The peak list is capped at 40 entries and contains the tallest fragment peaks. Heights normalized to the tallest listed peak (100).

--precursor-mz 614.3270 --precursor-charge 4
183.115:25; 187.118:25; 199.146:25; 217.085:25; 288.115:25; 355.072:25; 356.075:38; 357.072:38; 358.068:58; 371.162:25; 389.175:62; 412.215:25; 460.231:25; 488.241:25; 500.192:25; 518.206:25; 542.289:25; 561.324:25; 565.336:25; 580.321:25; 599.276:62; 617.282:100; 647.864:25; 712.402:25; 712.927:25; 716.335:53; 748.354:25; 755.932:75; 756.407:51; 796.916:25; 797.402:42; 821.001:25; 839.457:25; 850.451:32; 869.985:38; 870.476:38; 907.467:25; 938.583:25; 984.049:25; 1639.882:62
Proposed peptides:
- VSSDVEVVESEAVSVVQHWLKK - fairly high, 90%
PTMs: none
Mass error: -0.5 ppm
Share of listed intensity explained: 46%
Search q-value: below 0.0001
Source protein: Spermatosis associated 19 (SPATA19, A0A8D0IGJ5)
Precursor neutral mass: 2453.279 Da
Order taken from the database: V1-D4, E11-V15, V16-K22
Marked peaks: 371.162 b_4-H2O, 389.175 b_4, 488.241 b_5, 580.321 y_15^3+, 599.276 b_6-H2O, 617.282 b_6, 712.402 y_12^2+, 716.335 b_7, 755.932 y_13^2+, 797.402 b_8-H2O, 869.985 y_15^2+, 938.583 y_7, 984.049 y_17^2+, 1639.882 y_14

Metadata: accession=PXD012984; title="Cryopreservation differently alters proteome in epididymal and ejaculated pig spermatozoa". The sample was obtained from Sus scrofa domesticus. Conditions of this sample: material: spermatozoa. Enzymatic digestion was performed using trypsin. The data come from TripleTOF 5600.